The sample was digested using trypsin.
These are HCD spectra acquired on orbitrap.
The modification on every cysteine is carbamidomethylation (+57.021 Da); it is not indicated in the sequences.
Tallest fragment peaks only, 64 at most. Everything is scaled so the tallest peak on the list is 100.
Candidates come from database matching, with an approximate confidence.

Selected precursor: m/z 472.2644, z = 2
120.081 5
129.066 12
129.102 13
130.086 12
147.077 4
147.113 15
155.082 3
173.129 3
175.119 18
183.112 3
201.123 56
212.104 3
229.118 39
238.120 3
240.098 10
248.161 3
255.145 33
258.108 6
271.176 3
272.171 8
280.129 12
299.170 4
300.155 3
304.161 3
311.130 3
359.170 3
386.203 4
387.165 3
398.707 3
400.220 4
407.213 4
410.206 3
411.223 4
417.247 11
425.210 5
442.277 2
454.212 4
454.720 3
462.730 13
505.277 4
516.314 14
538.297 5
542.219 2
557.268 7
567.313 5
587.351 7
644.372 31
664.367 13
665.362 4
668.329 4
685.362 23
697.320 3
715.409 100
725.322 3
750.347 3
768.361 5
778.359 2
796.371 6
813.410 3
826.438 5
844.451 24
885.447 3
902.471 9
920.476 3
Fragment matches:
* 175.119 = y1 +R
* 304.161 = y2 +E
* 417.247 = y3 +I
* 516.314 = y4 +V
* 587.351 = y5 +A
* 644.372 = y6 +G
* 715.409 = y7 +A
* 844.451 = y8 +E
* 229.118 = b2 +VE
* 300.155 = b3 +A
* 400.220 = y3-NH3
* 826.438 = y8-H2O
* 410.206 = b5-H2O
* 201.123 = a2
* 129.066 = int(AG)
* 240.098 = int(EAG-H2O)
* 258.108 = int(EAG)
* 299.170 = int(AGAV)
Candidate peptides:
  VEAGAVIER (near certain)
Modifications: none; Elemental formula: C40H70N12O14; Mass error: +0.8 ppm; Share of listed intensity explained: 55%; Backbone bonds with an ion: 8 of 8